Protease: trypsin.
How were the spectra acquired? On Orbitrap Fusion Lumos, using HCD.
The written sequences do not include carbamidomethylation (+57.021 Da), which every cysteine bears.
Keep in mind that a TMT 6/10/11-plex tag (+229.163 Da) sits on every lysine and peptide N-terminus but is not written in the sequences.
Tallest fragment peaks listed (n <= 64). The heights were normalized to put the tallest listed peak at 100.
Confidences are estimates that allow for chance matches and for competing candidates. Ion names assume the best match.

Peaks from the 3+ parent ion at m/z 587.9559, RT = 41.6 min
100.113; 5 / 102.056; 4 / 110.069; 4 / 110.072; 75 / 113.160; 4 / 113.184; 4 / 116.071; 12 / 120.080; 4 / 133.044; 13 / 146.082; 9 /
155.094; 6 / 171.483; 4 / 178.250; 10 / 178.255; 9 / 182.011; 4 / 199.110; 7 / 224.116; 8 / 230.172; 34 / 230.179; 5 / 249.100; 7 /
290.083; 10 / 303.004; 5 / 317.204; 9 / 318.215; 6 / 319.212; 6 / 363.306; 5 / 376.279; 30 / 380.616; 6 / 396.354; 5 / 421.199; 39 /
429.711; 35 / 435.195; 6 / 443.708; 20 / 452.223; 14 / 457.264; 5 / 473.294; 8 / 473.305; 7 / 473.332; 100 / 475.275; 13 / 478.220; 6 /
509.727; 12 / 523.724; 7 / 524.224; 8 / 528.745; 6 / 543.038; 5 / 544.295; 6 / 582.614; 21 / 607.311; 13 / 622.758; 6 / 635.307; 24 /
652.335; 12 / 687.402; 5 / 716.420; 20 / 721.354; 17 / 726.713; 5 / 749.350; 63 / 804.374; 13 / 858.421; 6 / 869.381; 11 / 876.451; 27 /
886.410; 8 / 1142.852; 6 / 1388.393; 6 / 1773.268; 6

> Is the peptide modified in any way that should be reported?
No, nothing to report.

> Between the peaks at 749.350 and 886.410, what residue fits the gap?
A gap of 137.060 fits histidine (H), residue mass 137.059.

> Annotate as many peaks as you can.
376.279 y1+, 473.332 y2+, 716.420 y4+, 876.451 y5+, 317.204 b1+, 475.275 b3+, 635.307 b4+, 749.350 b5+, 886.410 b6+, 443.708 b6++, 523.724 b7++, 457.264 b3-H2O+, 869.381 b6-NH3+, 435.195 b6-NH3++, 607.311 a4+, 721.354 a5+, 290.083 internal CE, 102.056 imm(E), 110.072 imm(H), 133.044 imm(C(cam)), 230.172 whole tag, 524.224 b7++ iso1

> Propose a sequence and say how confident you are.
SGTCNHCENPK
Confidence in the match: 99%

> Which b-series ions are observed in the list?
b1, b3, b4, b5, b6 and b7.

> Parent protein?
Dimethylsulfoxide reductase, chain B (Dhaf_1949, B8FR74), residues 55 to 65.

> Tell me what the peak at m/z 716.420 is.
m/z 716.420 is identified as y4+, representing the last 4 residues (ENPK), charge 1+.

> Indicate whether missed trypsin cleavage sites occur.
Missed sites: 0.